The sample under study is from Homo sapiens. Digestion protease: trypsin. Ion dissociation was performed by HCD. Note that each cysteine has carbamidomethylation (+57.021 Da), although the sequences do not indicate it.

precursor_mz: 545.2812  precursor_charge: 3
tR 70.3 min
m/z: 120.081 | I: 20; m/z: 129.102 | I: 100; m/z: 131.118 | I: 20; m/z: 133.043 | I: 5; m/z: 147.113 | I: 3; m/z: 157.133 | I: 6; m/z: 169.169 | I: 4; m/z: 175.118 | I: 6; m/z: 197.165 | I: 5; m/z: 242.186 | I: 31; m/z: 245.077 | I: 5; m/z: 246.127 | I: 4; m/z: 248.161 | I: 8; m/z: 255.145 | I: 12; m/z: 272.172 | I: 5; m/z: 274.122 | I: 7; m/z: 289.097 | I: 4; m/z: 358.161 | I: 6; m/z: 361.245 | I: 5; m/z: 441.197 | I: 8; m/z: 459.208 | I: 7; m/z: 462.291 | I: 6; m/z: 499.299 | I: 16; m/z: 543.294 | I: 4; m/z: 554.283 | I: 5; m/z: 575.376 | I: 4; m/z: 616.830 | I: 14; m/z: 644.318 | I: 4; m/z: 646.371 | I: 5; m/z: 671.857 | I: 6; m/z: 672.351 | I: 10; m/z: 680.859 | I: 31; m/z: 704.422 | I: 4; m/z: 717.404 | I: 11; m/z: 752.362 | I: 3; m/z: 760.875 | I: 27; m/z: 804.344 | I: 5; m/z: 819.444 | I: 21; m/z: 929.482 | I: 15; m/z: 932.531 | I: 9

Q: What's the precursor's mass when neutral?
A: The calculation (m/z − 1.00728) × 3 returns 1632.822 Da.

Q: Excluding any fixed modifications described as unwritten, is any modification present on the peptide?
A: No modification to report.

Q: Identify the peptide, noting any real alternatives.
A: LCQFRPDAFGGLPR (99%)

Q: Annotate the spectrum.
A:
* 175.118 = y1
* 272.172 = y2
* 499.299 = y5
* 646.371 = y6
* 717.404 = y7
* 929.482 = y9
* 543.294 = y10^2
* 616.830 = y11^2
* 680.859 = y12^2
* 760.875 = y13^2
* 274.122 = b2
* 255.145 = y2-17
* 671.857 = y12-18^2
* 672.351 = y12-17^2
* 752.362 = y13-17^2
* 246.127 = a2
* 289.097 = internal CQ
* 120.081 = F immonium
* 133.043 = C(cam) immonium

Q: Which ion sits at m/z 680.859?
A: The ion at m/z 680.859 is y12^2, corresponding to the last 12 residues (QFRPDAFGGLPR), charge 2+.